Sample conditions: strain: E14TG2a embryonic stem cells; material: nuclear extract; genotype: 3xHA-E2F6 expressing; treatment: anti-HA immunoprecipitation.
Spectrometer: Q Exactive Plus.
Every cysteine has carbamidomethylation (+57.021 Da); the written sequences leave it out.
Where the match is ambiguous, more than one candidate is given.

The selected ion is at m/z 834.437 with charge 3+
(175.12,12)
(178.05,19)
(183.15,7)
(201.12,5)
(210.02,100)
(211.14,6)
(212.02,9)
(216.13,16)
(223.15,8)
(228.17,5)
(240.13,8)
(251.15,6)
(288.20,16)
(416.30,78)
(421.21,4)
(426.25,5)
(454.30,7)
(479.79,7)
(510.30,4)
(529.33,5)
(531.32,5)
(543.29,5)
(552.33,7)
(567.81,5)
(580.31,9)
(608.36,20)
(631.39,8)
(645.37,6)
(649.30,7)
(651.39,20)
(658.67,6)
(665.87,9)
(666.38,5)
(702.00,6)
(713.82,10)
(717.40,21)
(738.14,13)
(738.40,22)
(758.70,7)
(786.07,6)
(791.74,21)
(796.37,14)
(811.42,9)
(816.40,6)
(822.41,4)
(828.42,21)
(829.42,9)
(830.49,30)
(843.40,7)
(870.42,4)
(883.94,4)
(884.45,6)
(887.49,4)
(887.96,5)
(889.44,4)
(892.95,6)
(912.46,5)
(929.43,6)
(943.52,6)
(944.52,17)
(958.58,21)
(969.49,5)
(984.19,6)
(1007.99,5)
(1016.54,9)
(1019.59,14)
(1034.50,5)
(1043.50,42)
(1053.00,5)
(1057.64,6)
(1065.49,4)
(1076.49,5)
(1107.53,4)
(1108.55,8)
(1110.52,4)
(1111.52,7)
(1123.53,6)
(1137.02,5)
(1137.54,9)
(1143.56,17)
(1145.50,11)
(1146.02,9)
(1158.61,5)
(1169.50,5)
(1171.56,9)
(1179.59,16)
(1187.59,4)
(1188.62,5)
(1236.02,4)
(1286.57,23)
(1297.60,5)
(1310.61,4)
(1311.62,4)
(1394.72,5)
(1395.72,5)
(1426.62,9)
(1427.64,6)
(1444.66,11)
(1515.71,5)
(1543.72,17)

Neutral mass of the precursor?
First m/z − 1.00728, then × 3: 2500.289 Da.

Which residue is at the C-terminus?
K, lysine.

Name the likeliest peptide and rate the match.
RGPQLVCTGSDDGTVKLWDIRK (firm, 99%)

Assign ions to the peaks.
| m/z | ion |
|---|---|
| 416.30 | y3 |
| 479.79 | y7^2 |
| 529.33 | y8^2 |
| 531.32 | y4 |
| 543.29 | internal KLWD |
| 552.33 | b5 |
| 608.36 | y10^2 |
| 651.39 | b6 |
| 665.87 | y11^2 |
| 666.38 | y11^2 13C |
| 713.82 | b14-18^2 |
| 717.40 | y5 |
| 811.42 | b7 |
| 828.42 | precursor-18^3 |
| 830.49 | y6 |
| 883.94 | b17-18^2 |
| 884.45 | b17-17^2 |
| 892.95 | b17^2 |
| 912.46 | b8 |
| 958.58 | y7 |
| 969.49 | b9 |
| 1034.50 | b19-18^2 |
| 1043.50 | b19^2 |
| 1057.64 | y8 |
| 1143.56 | a11 |
| 1171.56 | b11 |
| 1286.57 | b12 |
| 1426.62 | b14-18 |
| 1427.64 | b14-17 |
| 1444.66 | b14 |
| 1515.71 | a15 |
| 1543.72 | b15 |

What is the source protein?
U5 small nuclear ribonucleoprotein 40 kDa protein (Snrnp40, Q6PE01), residues 163 to 184.

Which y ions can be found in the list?
y3, y4, y5, y6, y7, y8, y10 and y11.

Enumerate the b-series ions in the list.
b5, b6, b7, b8, b9, b11, b12, b14, b15, b17 and b19.

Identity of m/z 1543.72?
That peak, m/z 1543.72, is b15: the first 15 residues (RGPQLVCTGSDDGTV), charge 1+.